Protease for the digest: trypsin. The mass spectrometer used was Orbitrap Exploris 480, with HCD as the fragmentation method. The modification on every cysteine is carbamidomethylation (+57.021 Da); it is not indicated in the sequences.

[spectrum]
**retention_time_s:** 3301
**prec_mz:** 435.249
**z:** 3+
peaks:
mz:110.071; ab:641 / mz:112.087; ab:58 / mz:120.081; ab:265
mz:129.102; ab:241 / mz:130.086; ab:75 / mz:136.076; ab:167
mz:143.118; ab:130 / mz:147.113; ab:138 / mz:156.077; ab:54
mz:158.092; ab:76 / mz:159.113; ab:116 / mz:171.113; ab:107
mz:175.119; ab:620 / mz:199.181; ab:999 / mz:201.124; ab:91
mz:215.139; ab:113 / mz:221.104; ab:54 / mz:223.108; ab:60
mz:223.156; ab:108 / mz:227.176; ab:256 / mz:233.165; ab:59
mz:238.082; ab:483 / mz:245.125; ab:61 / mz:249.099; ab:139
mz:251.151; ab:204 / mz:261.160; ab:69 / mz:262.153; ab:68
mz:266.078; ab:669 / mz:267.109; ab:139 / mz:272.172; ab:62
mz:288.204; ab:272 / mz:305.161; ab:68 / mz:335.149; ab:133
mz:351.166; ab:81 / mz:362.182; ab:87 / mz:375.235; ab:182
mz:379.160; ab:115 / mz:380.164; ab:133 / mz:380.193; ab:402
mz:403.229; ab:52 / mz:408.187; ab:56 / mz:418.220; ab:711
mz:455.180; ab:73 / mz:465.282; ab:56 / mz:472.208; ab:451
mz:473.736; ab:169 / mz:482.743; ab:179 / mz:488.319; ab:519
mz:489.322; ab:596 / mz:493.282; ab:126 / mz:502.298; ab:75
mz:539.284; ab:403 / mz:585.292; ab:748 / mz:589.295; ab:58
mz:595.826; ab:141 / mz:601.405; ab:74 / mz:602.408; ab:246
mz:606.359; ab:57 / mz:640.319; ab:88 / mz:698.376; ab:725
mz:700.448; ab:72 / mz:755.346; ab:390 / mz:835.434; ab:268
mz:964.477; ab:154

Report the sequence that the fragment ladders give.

Precursor m/z = 435.249, charge = 3+, neutral mass = 1302.725 Da.

y series, read from the C-terminus, beginning at water plus a proton (19.018):
y1 175.119: +156.101 = R
y2 335.149: +160.030 = C(+57.02)
y3 472.208: +137.059 = H
y4 585.292: +113.084 = L/I
y5 698.376: +113.084 = L/I
y6 835.434: +137.058 = H
y7 964.477: +129.043 = E
Whole peptide (MH+) minus the last y ion: 339.26 = unidentified residues

The b ladder begins at 1.007 (a proton) and is read from the N-terminus:
b2 227.176: +226.169 = a mass that would fit L/I + L/I
b? 606.359: +379.183 = unidentified residues

Between the cleavages of b 227.176 and y 964.477, by the precursor mass: 113.09 = L/I

Partial sequence: (226.169 Da)LEHLLHCR. Each L may be isoleucine.

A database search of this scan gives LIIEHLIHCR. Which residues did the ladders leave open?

- LI: calculated 226.168, observed 226.169
The whole peptide comes to 1302.723 Da, against 1302.725 measured.

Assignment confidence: 99%
Assignments: y1+ = 175.119 | y2+ = 335.149 | y3+ = 472.208 | y4+ = 585.292 | y5+ = 698.376 | y6+ = 835.434 | y6++ = 418.220 | y7+ = 964.477 | y7++ = 482.743 | y8++ = 539.284 | y9++ = 595.826 | b2+ = 227.176 | b5+ = 606.359 | y1-NH3+ = 158.092 | y3-NH3+ = 455.180 | y7-H2O++ = 473.736 | a2+ = 199.181 | int. HL-CO = 223.156 | int. EH-H2O = 249.099 | int. HL = 251.151 | int. EH = 267.109 | int. IEH-H2O = 362.182 | int. IEH = 380.193 | Imm-H = 110.071 | Imm-R-NH3 = 112.087